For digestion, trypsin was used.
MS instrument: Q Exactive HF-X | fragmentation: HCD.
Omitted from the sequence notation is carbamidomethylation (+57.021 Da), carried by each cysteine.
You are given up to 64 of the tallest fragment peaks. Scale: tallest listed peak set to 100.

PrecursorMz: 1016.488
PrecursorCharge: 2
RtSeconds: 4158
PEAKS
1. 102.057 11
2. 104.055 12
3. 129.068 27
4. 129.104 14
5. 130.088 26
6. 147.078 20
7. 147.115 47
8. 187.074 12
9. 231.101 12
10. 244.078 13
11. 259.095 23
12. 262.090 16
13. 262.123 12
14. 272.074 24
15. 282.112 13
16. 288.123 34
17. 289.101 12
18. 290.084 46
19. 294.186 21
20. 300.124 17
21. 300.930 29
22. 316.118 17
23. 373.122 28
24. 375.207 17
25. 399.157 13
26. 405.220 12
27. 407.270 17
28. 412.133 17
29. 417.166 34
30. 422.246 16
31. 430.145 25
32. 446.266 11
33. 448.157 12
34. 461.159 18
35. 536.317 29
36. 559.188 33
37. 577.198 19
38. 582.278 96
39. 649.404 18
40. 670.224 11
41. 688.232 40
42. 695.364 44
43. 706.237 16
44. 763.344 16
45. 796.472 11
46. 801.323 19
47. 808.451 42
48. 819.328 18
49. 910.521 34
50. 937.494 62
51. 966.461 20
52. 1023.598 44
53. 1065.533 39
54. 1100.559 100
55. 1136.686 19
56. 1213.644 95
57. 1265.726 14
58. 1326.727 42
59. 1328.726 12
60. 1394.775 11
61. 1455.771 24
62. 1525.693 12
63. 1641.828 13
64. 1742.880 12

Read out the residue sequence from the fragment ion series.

The precursor appears at m/z 1016.488 with charge 2+; its neutral mass is 2030.961 Da.

y-ion series, C-terminus onward, starting at 19.018 (water plus a proton):
y1 147.115: +128.097 = K
y2 294.186: +147.071 = F
y3 422.246: +128.060 = Q
y4 582.278: +160.032 = C(+57.02)
y5 695.364: +113.086 = L/I
y6 808.451: +113.087 = L/I
y7 937.494: +129.043 = E
y8 1100.559: +163.065 = Y
y9 1213.644: +113.085 = L/I
y10 1326.727: +113.083 = L/I
y11 1455.771: +129.044 = E
y13 1641.828: +186.057 = possibly A + D, or E + G (order not shown)
y14 1742.880: +101.052 = T
What is left from the last y ion to MH+: 289.09 = possibly C(+57.02) + E (order not shown)

b series, N-terminal end first, starting from the mass of a proton (1.007):
b2 290.084: +289.077 = possibly C(+57.02) + E (order not shown)
b4 448.157: +158.073 = possibly A + S, or G + T (order not shown)
b5 577.198: +129.041 = E
b6 706.237: +129.039 = E
b7 819.328: +113.091 = L/I

b 448.157 plus y 1641.828 differs from the neutral mass plus two protons by 57.01 = G

Combined: <gap 289.077>TGEELLYELLCQFK. These steps give only the mass of each gap. Any L could be I.

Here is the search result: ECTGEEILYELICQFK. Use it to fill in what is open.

289.077: EC[Carbamidomethyl], 289.073 by calculation
Total: 2030.933 Da calculated, 2030.961 Da from the precursor.

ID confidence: 0.99
Fragment matches: y1 147.115, y2 294.186, y3 422.246, y4 582.278, y5 695.364, y6 808.451, y7 937.494, y8 1100.559, y9 1213.644, y10 1326.727, y11 1455.771, y13 1641.828, y14 1742.880, b2 290.084, b4 448.157, b5 577.198, b6 706.237, b7 819.328, y1-H2O 129.104, y1-NH3 130.088, y3-NH3 405.220, b2-H2O 272.074, b3-H2O 373.122, b4-H2O 430.145, b5-H2O 559.188, b6-H2O 688.232, b7-H2O 801.323, a1 102.057, a2 262.090, int(GE) 187.074, int(EE-CO) 231.101, int(EE) 259.095, int(TGE) 288.123, int(CQ) 289.101, int(GEE) 316.118, int(TGEE) 417.166